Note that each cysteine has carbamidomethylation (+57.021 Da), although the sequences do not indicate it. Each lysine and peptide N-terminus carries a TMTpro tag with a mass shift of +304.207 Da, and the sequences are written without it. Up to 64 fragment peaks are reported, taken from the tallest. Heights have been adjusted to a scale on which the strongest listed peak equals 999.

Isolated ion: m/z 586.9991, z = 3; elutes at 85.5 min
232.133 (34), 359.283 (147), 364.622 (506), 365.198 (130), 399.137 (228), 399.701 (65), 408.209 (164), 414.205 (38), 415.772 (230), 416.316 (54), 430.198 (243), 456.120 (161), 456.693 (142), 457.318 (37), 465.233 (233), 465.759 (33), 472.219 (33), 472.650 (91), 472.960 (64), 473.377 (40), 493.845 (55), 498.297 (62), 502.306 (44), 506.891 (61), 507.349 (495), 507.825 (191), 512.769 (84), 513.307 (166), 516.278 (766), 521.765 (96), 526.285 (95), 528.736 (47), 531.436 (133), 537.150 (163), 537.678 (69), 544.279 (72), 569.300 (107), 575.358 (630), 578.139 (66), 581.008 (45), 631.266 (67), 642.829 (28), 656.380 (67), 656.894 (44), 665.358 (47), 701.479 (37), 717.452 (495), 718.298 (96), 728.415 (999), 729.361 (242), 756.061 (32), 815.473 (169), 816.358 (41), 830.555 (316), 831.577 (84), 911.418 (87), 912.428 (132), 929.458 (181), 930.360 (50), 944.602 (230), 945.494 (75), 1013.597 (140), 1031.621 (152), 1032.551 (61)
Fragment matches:
y(2) 232.133
y(5) 544.279
y(8)++ 408.209
y(9) 929.458
y(9)++ 465.233
y(10)++ 521.765
b(3) 717.452
b(4) 830.555
b(5) 944.602
b(6) 1031.621
y(5)-H2O 526.285
y(8)-NH3++ 399.701
y(9)-H2O 911.418
y(9)-NH3 912.428
y(10)-H2O++ 512.769
b(6)-H2O 1013.597
prec-H2O+++ 581.008
Match: LLWLNSPSNPTGR
How sure: confident
Other possibilities: n/a
PTMs: only the fixed ones | Chemical formula: C73[13C]7H128N20[15N]2O22 | Calculated mass: 1757.9749 Da | Precursor mass error: +0.3 ppm | Measured neutral mass: 1757.975 Da

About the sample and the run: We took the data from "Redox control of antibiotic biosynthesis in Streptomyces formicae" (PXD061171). The sample analysed here came from Streptomyces formicae. The sample: material: whole-cell biomass; medium: SFM agar; time: 5 days growth. Proteins were proteolysed with trypsin. The spectra come from Orbitrap Eclipse, and fragmentation was by CID.